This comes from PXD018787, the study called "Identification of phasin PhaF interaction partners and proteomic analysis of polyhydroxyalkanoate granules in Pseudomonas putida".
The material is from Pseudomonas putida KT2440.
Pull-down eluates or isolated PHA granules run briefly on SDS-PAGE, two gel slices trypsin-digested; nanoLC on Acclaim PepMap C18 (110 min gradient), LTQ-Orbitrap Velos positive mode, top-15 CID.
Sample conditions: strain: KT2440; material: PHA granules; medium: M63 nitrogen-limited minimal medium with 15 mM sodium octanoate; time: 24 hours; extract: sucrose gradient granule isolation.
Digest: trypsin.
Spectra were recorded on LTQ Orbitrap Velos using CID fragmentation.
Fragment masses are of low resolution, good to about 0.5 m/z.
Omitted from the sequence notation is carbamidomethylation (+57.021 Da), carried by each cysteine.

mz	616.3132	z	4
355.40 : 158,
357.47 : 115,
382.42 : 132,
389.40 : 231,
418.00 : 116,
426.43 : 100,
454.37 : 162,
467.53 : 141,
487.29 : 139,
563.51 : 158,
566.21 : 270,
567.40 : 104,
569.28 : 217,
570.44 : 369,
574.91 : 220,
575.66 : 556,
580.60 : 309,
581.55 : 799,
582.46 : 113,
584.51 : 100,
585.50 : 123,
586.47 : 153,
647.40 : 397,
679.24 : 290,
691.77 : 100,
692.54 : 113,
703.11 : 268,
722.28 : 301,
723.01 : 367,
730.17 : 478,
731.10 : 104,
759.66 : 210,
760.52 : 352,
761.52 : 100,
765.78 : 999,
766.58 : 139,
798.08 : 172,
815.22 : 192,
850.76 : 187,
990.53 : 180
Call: APEGEAAHAVAPAAHPVRDEEPKL - 90%
PTMs: none
Precursor mass error: -4.6 ppm
Backbone bonds with an ion: 4 of 23
Observed mass: 2461.224 Da
Annotation: 765.78 -> y(14) 2+ or y(22) 3+; 730.17 -> y(13) 2+ or y(6); 815.22 -> y(15) 2+; 850.76 -> y(16) 2+; 798.08 -> y(23) 3+; 467.53 -> b(10) 2+; 382.42 -> b(8) 2+; 418.00 -> b(9) 2+